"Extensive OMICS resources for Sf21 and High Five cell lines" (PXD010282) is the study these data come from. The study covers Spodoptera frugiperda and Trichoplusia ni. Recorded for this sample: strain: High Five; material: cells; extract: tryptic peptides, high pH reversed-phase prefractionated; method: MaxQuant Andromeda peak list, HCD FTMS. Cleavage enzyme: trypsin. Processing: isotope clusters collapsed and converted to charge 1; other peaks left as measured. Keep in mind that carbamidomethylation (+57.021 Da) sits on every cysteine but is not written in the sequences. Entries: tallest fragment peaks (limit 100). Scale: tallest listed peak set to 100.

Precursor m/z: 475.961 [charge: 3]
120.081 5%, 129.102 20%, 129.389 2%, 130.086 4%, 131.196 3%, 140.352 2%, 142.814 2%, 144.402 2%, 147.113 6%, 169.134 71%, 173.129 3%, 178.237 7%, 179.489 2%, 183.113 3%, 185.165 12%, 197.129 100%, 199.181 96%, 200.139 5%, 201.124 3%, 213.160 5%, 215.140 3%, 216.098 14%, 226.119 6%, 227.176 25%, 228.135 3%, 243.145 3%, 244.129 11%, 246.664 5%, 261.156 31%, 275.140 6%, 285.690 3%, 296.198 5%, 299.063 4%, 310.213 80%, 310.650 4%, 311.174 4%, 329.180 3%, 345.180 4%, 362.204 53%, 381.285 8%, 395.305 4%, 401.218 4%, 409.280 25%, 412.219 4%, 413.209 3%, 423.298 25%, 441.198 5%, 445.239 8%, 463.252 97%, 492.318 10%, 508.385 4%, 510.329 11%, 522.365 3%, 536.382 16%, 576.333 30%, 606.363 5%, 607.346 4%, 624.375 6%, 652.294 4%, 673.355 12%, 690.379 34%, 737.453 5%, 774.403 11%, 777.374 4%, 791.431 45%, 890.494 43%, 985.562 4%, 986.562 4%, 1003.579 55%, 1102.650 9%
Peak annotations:
mz,ion
147.113,y(1) +K
261.156,y(2) +N
362.204,y(3) +T
463.252,y(4) +T
576.333,y(5) +L
690.379,y(6) +N
791.431,y(7) +T
890.494,y(8) +V
1003.579,y(9) +I
1102.650,y(10) +V
227.176,b(2) +LL
423.298,b(4) +PV
536.382,b(5) +I
129.102,y(1)-H2O
130.086,y(1)-NH3
243.145,y(2)-H2O
244.129,y(2)-NH3
345.180,y(3)-NH3
445.239,y(4)-H2O
673.355,y(6)-NH3
774.403,y(7)-NH3
985.562,y(9)-H2O
986.562,y(9)-NH3
199.181,a(2)
395.305,a(4)
508.385,a(5)
169.134,PV-CO internal
173.129,VT-CO internal
183.113,VT-H2O internal
185.165,VI-CO internal
197.129,PV internal
200.139,NL-CO internal
201.124,VT internal
213.160,VI internal
215.140,LT internal
216.098,TN internal
228.135,NL internal
310.213,LPV internal
311.174,TNL-H2O internal
329.180,TNL internal
409.280,PVIV internal
510.329,PVIVT internal
624.375,PVIVTN internal
Suggested sequence: LLPVIVTNLTTNK, probability 99%
Modified residues: none | Theoretical neutral mass: 1424.8603 Da | Bond coverage: 11 of 12 | Neutral mass: 1424.861 Da | Residues whose order the peaks leave open: none